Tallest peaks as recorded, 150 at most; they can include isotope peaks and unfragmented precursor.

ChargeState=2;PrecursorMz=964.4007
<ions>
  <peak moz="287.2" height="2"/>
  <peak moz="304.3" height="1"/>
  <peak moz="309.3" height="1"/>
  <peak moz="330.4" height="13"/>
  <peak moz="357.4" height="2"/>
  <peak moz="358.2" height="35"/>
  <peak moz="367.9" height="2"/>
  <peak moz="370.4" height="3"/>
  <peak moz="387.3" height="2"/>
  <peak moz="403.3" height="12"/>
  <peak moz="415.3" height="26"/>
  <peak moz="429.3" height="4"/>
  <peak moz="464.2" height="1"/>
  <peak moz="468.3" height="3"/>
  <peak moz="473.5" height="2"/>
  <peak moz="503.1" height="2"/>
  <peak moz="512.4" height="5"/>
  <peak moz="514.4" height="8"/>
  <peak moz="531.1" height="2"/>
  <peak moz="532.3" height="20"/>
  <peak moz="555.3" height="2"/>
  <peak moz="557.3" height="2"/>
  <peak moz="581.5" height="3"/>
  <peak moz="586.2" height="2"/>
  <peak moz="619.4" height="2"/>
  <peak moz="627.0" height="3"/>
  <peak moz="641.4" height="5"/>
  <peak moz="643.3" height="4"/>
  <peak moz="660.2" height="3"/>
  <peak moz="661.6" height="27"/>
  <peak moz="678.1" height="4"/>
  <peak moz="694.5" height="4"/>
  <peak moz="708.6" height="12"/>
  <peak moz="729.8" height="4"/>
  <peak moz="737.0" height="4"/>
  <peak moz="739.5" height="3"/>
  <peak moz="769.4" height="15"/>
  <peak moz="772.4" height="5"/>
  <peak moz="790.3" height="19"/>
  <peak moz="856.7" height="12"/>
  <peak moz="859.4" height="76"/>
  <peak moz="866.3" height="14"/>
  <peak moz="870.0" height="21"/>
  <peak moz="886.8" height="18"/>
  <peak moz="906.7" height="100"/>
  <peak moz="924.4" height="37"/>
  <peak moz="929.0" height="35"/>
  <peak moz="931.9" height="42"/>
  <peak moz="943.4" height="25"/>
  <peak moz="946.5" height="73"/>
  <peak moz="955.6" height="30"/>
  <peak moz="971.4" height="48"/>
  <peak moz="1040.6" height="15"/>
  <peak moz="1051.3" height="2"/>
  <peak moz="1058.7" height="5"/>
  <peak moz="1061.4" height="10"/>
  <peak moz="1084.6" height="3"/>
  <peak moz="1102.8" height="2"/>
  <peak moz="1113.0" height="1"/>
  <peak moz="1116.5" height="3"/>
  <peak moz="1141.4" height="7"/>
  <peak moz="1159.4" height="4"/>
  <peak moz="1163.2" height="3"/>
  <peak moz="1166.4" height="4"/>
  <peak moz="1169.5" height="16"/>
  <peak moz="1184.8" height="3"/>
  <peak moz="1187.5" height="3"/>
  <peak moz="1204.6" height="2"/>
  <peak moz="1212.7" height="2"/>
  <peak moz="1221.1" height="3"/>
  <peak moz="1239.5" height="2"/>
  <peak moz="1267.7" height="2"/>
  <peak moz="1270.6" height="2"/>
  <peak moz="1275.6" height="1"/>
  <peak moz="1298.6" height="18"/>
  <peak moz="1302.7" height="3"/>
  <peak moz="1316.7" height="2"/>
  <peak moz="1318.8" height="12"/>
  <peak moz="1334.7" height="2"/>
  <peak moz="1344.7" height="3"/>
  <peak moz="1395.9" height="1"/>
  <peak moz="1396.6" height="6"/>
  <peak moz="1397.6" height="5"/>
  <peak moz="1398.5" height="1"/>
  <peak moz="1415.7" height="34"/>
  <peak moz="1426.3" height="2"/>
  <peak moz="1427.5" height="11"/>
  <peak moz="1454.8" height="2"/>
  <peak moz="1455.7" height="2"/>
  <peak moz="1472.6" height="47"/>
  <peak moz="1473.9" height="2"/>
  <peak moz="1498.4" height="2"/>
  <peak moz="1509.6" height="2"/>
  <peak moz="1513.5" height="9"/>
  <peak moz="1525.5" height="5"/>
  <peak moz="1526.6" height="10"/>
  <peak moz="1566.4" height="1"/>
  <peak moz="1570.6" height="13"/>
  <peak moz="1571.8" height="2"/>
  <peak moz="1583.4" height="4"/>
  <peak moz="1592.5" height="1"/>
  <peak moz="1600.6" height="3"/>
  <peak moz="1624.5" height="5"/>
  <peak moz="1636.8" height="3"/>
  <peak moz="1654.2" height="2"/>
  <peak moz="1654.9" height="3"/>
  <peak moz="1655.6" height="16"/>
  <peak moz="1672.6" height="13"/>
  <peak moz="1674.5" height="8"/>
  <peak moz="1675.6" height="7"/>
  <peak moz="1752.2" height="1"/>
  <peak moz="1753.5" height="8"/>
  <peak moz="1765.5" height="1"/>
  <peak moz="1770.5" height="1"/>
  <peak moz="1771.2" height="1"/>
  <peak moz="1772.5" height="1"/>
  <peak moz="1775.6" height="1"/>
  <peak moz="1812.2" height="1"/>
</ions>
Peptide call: [+229.1629]-QGPPC[+57.0215]SDS[+79.9663]EEEVER
Confidence: 0.98
Not ruled out: none in contention
Modified residues: a TMT 6/10/11-plex tag on the N-terminus, carbamidomethylation on C5 and phosphorylation on S8 | Molecular formula: C71[13C]4H120N20[15N]O34PS | Error: -0.0 ppm | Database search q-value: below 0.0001 | Protein: Ribosomal RNA-processing protein 8 (RRP8, O43159) | Position in protein: 99-112 | Organism: Homo sapiens | Neutral mass: 1926.787 Da | Order taken from the database: P4-C5
Explained peaks: y_7-H3PO4 859.4; b_7 971.4; y_13-H3PO4 1472.6; b_1 358.2; y_12-H3PO4 1415.7; prec-H2O++ 955.6; y_5 661.6; b_2 415.3; a_7 943.4; y_4 532.3; y_6 790.3; b_10-H3PO4 1298.6; b_9-H3PO4 1169.5; b_13-H3PO4 1655.6; b_5 769.4; b_8-H3PO4 1040.6; y_13 1570.6; a_1 330.4; b_6 856.7; y_12-H3PO4++ or y_11++ 708.6; y_11-H3PO4 1318.8; y_3 403.3; b_11-H3PO4 1427.5; b_12-H3PO4 1526.6; y_9-H3PO4 1061.4; y_12 1513.5; b_13 1753.5; y_4-H2O 514.4; y_9-H2O 1141.4; b_10 1396.6; b_3 512.4; b_12 1624.5; y_6-H2O 772.4; b_11 1525.5; b_10 M+1 1397.6; y_9 1159.4; y_5-H2O 643.3; y_13-H3PO4++ 737.0; a_4 581.5; a_2 387.3; y_13 M+1 1571.8

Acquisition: The sample comes from Homo sapiens. Sample details: strain: ALL-5 primary acute lymphoblastic leukemia cells; material: cells (G1 phase, elutriated); health: acute lymphoblastic leukemia; medium: Iscove's Modified Dulbecco's Medium with supplements; extract: phosphopeptide enriched (TiO2 and Fe-NTA). The protease used was trypsin. Instrument used: Orbitrap Fusion Lumos. The fragment scans are low resolution (about ±0.5 m/z).